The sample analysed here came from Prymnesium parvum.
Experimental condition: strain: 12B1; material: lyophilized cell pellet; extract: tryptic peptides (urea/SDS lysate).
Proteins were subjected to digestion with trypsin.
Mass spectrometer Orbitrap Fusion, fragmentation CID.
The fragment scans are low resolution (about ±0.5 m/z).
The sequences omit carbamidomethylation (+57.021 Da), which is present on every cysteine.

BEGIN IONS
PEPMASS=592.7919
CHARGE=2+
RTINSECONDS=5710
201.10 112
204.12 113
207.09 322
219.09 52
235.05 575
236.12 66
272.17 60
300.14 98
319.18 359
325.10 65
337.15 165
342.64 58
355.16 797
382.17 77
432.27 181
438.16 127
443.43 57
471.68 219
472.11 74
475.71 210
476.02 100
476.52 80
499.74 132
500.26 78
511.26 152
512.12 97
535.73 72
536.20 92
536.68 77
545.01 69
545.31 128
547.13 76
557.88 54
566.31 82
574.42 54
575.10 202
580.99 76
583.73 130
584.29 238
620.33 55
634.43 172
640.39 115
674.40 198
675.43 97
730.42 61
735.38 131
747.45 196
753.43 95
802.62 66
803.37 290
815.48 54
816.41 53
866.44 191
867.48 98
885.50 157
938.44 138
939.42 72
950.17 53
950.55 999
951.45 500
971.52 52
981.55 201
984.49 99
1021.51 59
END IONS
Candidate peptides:
1. YAFEELIDGK (confidence 99%)
Modified residues: none
Chemical formula: C55H81N11O18
Theoretical neutral mass: 1183.5761 Da
Precursor mass error: -5.8 ppm
Bonds covered: 8 of 9
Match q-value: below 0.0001
From protein: Amine oxidase (AB1Y20_022005, A0AB34JG07)
Position in protein: 59-68
Species: Prymnesium parvum
Precursor neutral mass: 1183.569 Da
Identified fragments: 204.12: y2; 207.09: a2; 235.05: b2; 319.18: y3; 382.17: b3; 432.27: y4; 475.71: y8++; 511.26: b4; 545.31: y5; 583.73: p-H2O++; 640.39: b5; 674.40: y6; 675.43: y6 isotope; 735.38: b6-H2O; 753.43: b6; 803.37: y7; 866.44: b7; 867.48: b7 isotope; 950.55: y8; 951.45: y8 isotope; 981.55: b8; 1021.51: y9